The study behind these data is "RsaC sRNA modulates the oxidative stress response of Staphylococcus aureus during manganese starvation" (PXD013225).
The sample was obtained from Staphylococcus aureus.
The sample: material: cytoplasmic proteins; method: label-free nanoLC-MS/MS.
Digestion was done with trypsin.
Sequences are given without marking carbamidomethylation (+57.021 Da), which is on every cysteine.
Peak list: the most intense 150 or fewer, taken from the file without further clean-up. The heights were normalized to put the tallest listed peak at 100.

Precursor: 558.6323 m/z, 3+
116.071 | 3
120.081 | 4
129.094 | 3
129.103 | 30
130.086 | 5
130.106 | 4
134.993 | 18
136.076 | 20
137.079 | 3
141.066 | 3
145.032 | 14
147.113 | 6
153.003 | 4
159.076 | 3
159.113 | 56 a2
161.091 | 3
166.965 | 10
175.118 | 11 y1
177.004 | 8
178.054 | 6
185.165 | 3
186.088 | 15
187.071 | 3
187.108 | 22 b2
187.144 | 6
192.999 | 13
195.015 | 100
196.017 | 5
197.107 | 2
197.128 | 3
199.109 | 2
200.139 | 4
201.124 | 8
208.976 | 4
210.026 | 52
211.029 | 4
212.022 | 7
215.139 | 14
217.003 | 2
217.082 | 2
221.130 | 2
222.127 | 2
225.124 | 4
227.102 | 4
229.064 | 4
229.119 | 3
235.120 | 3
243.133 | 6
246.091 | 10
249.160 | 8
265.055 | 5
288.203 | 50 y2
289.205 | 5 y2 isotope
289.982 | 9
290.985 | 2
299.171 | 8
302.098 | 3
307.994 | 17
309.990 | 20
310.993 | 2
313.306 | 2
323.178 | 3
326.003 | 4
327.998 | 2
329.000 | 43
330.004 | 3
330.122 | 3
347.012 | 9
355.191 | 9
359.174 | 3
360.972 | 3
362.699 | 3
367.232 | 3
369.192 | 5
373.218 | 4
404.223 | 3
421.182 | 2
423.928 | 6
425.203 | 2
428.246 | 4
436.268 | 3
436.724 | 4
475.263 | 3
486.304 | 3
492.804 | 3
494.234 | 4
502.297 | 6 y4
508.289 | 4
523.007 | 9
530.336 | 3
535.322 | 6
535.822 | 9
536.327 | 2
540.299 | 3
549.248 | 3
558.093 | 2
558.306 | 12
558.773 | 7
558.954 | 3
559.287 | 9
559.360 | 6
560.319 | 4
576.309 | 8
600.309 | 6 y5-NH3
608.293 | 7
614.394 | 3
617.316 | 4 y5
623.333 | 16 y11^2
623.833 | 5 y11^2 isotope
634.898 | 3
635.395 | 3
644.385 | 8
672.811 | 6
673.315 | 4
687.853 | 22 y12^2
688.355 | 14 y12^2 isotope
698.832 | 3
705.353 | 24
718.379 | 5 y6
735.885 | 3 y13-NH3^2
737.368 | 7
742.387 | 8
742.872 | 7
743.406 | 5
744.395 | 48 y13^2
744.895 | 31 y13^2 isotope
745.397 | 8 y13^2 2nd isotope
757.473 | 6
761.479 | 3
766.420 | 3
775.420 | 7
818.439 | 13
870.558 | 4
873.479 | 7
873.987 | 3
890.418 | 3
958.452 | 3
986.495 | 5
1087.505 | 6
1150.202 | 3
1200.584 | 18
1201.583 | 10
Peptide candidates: {"SVLESNRGITDVDLR": 0.99}
Molecular formula: C69H120N22O26
Theoretical neutral mass: 1672.8744 Da
Mass error: +0.4 ppm
Explained intensity: 25%
Backbone bonds with an ion: 8 of 14
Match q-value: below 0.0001
Protein: Protein map (map, Q99QS1)
Organism: Staphylococcus aureus
Observed mass: 1672.875 Da
Order not fixed by the main ion series: S1-V2, S5-I9, V12-D13